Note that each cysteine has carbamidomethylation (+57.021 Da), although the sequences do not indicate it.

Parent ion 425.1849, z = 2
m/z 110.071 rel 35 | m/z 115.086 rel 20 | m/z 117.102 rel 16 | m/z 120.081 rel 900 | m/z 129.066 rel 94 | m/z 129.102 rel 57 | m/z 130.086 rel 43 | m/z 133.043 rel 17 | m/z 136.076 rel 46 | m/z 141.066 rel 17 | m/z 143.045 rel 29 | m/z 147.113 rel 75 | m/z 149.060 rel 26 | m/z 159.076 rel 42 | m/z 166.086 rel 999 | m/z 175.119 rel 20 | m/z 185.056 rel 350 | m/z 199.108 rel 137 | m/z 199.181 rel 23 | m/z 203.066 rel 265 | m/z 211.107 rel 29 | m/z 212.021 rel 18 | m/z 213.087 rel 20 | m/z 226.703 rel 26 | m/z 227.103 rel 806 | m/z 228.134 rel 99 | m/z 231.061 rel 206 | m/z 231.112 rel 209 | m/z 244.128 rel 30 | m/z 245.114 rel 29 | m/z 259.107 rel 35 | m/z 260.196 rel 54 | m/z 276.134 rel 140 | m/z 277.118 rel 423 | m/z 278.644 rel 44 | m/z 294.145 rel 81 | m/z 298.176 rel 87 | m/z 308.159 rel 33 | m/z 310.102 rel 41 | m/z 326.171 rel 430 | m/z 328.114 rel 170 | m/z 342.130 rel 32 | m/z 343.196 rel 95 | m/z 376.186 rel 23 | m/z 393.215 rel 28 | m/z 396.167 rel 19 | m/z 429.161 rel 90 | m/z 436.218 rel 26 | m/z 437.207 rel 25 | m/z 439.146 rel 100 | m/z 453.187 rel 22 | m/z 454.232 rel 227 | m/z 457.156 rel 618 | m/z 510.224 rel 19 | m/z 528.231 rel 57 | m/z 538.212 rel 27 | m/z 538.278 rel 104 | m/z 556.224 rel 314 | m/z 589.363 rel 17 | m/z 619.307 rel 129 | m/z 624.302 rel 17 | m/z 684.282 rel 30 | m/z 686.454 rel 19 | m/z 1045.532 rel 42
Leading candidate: DDPEVQF [0.98]
Formula: C37H52N8O15; Error: +0.0 ppm; Intensity explained: 77%; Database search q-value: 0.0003; Peptide ends: one end was not made by the enzyme
Fragment matches: 166.086 [y1], 120.081 [immonium F], 227.103 [int PE], 457.156 [b4], 326.171 [int PEV], 277.118 [y2-NH3], 556.224 [b5], 203.066 [a2], 454.232 [int PEVQ], 231.061 [b2], 328.114 [b3], 276.134 [y2-H2O], 199.108 [int PE-CO], 619.307 [y5], 439.146 [b4-H2O], 228.134 [int VQ], 429.161 [a4], 294.145 [y2], 528.231 [a5], 310.102 [b3-H2O], 308.159 [int PEV-H2O], 342.130 [int DPE], 684.282 [b6], 393.215 [y3], 538.212 [b5-H2O], 376.186 [y3-NH3], 213.087 [int DP]

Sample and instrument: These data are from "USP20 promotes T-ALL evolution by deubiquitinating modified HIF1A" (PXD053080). Sample from Homo sapiens. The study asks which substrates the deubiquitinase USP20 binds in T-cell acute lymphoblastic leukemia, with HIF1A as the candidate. Protease for the digest: trypsin. The mass spectrometer used for acquisition was Orbitrap Exploris 480. Fragments with a clear isotope pattern were recalculated as singly charged ions.